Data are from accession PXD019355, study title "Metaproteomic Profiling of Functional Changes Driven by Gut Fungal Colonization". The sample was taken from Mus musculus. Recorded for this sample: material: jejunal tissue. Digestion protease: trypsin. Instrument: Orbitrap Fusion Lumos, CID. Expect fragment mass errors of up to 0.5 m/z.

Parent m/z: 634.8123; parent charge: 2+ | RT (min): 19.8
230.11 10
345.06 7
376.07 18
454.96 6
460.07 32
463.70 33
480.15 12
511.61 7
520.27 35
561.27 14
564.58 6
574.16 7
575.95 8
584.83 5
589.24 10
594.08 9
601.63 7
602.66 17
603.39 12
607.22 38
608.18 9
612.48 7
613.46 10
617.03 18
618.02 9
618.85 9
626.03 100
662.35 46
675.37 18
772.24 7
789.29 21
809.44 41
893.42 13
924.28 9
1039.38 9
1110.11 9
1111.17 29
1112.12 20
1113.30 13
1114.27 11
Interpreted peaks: y1 +K(+229.16) at 376.07 | y3 +C(+57.02)A at 607.22 | y5 +SD at 809.44 | y6 +D at 924.28 | b1 +(+229.16)-D at 345.06 | b2 +D at 460.07 | b4 +SD at 662.35 | b6 +C(+57.02)A at 893.42 | y3-H2O at 589.24 | p-H2O 2+ at 626.03 | y3 13C at 608.18
Best hit: (+229.16)-DDSDC(+57.02)AK(+229.16) (0.95)
PTMs: a TMT 6/10/11-plex tag on the N-terminus, carbamidomethylation on C5 and a TMT 6/10/11-plex tag on K7
Formula: C45[13C]8H87N11[15N]2O20S
Calculated mass: 1267.6120 Da
Intensity explained: 46%
Bond coverage: 4 of 6
From protein: Disintegrin and metalloproteinase domain-containing protein 10 (Adam10, O35598)
Taxon: Mus musculus
Order not fixed by the main ion series: S3-D4, C5-A6